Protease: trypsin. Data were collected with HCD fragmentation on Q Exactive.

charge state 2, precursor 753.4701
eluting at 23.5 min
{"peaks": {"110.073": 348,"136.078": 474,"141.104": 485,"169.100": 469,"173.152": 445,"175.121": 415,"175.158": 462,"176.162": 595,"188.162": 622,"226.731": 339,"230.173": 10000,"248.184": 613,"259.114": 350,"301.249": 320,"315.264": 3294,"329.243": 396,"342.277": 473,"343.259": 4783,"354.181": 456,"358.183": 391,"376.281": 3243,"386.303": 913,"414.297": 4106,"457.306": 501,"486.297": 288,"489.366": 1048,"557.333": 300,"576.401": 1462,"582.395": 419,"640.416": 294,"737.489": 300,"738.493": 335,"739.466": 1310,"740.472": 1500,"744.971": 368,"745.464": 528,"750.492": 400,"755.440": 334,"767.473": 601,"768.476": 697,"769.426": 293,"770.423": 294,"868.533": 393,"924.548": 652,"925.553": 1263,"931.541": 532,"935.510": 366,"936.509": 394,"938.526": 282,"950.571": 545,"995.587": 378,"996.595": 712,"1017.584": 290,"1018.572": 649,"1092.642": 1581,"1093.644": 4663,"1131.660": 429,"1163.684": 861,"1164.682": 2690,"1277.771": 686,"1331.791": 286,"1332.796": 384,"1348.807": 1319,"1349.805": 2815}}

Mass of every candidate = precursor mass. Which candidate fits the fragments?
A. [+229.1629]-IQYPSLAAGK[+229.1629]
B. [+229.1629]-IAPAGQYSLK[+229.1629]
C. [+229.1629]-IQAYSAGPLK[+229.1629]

Choice B, [+229.1629]-IAPAGQYSLK[+229.1629]. In terms of matched b and y ions, the counts are 4 for A, 12 for B and 5 for C.

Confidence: very high, 99%
Explained peaks:
- 376.28: y1
- 489.37: y2
- 576.40: y3
- 739.47: y4
- 924.55: y6
- 995.59: y7
- 1092.64: y8
- 1163.68: y9
- 343.26: b1
- 414.30: b2
- 582.40: b4
- 767.47: b6
- 315.26: a1
- 386.30: a2
- 354.18: PAGQ internal
- 136.08: immonium Y
- 230.17: cleaved tag